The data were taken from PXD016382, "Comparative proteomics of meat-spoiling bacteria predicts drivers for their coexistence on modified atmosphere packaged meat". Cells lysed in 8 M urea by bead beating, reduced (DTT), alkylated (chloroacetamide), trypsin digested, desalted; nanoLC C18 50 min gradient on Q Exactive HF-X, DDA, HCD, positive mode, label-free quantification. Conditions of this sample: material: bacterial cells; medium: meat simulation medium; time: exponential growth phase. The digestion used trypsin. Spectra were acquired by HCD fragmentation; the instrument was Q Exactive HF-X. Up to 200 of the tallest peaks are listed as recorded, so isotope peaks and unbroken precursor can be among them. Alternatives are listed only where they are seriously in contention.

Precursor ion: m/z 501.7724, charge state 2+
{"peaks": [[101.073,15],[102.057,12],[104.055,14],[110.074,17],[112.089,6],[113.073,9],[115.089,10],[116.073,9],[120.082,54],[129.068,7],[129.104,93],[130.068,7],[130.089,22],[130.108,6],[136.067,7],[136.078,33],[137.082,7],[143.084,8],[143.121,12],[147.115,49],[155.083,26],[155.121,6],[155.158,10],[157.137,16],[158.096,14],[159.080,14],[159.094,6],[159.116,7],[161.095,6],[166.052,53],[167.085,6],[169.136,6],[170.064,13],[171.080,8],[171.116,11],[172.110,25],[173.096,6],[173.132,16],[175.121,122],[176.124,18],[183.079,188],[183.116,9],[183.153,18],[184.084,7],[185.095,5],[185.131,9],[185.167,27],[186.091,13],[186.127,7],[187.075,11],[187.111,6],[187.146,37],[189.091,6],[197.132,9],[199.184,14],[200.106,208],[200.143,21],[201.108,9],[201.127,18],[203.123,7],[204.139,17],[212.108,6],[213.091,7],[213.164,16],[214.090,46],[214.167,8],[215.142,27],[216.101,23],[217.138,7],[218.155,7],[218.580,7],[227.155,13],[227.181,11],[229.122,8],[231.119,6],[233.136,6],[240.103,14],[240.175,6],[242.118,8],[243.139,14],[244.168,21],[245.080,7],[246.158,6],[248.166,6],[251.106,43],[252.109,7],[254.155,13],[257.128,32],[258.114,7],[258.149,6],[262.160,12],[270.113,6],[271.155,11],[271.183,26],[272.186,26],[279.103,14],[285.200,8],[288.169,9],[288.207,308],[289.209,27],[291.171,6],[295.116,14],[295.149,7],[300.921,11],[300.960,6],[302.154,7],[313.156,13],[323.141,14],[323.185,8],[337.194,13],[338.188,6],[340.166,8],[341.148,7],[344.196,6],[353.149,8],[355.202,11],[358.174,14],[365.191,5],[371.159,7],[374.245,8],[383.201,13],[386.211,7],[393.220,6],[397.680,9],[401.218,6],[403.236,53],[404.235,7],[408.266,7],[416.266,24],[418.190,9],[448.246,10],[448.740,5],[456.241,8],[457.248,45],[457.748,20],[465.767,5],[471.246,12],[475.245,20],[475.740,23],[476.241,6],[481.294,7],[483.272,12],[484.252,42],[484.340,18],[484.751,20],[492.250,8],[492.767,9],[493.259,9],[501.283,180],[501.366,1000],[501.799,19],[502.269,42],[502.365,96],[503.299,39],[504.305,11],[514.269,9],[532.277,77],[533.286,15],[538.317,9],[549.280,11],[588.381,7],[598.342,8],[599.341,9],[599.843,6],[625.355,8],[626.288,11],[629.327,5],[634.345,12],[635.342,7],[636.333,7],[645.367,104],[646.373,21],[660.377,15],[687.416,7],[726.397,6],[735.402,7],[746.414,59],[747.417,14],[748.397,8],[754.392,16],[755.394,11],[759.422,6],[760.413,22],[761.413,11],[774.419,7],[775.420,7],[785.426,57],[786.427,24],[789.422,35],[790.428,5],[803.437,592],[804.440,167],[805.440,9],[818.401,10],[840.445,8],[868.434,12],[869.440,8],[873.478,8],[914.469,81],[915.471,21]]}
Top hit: AQGTLEDLR
Estimated confidence: 0.99
Bonds covered: 7 of 8
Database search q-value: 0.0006
Organism: Carnobacterium maltaromaticum
Order not fixed by the main ion series: A1-Q2
Fragment ions:
| m/z | ion |
|---|---|
| 101.073 | immonium Q |
| 102.057 | immonium E |
| 112.089 | immonium R-NH3 |
| 158.096 | y1-NH3 |
| 159.080 | GT internal |
| 172.110 | a2 |
| 175.121 | y1 |
| 176.124 | y1 M+1 |
| 183.079 | b2-NH3 |
| 184.084 | b2-NH3 M+1 |
| 186.091 | QG internal |
| 187.146 | TL-CO internal |
| 197.132 | TL-H2O internal |
| 200.106 | b2 |
| 201.108 | b2 M+1 |
| 201.127 | DL-CO internal |
| 215.142 | TL internal |
| 229.122 | DL internal |
| 240.103 | b3-NH3 |
| 243.139 | LE internal |
| 245.080 | ED internal |
| 257.128 | b3 |
| 271.183 | y2-NH3 |
| 288.207 | y2 |
| 289.209 | y2 M+1 |
| 323.185 | y5++ |
| 340.166 | b4-H2O |
| 341.148 | b4-NH3 |
| 358.174 | b4 |
| 386.211 | y3-NH3 |
| 393.220 | y7-H2O++ |
| 403.236 | y3 |
| 404.235 | y3 M+1 |
| 457.248 | y8-H2O++ |
| 457.748 | y8-H2O++ M+1 |
| 492.767 | precursor-H2O++ |
| 493.259 | precursor-NH3++ |
| 514.269 | y4-H2O |
| 532.277 | y4 |
| 645.367 | y5 |
| 646.373 | y5 M+1 |
| 746.414 | y6 |
| 747.417 | y6 M+1 |
| 785.426 | y7-H2O |
| 786.427 | y7-H2O M+1 |
| 803.437 | y7 |
| 804.440 | y7 M+1 |
| 805.440 | y7 M+2 |
| 914.469 | y8-NH3 |
| 915.471 | y8-NH3 M+1 |
Further peaks fit a co-eluting peptide: RNPIGSENMSGLAR, charge 3, m/z 501.27; its peaks: y2 246.158, b2 271.155, y4 416.266, b4 481.294, y5 503.299, b5 538.317, y6 634.345, b7 754.392, b8 868.434